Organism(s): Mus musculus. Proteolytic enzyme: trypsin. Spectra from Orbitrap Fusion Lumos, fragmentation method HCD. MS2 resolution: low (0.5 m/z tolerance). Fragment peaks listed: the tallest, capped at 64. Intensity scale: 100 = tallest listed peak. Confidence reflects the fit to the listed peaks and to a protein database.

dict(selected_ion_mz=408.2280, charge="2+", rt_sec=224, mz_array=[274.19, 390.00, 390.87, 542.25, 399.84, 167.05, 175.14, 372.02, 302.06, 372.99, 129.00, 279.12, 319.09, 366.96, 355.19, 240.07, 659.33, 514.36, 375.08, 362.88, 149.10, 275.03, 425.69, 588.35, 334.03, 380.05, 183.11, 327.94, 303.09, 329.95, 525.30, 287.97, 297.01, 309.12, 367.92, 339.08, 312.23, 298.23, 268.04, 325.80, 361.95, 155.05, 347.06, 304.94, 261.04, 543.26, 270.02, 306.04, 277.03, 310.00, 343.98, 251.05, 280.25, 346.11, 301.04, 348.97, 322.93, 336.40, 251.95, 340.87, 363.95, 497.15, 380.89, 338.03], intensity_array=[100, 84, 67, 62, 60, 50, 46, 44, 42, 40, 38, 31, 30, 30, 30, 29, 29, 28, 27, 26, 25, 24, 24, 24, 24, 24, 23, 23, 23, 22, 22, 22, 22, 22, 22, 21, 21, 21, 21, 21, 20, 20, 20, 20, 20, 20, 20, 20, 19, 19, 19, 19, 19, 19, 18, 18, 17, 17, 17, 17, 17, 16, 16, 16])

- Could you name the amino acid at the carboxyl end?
  Arginine (R)

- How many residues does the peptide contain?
  A total of 7 residues.

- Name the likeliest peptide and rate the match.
  RAQGEVR (0.90)

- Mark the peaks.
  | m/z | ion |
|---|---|
| 175.14 | y1 |
| 274.19 | y2 |
| 588.35 | y5 |
| 659.33 | y6 |
| 542.25 | b5 |
| 339.08 | b3-NH3 |
| 129.00 | a1 |
| 543.26 | b5 isotope |

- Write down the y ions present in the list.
  y1, y2, y5 and y6.

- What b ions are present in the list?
  b5.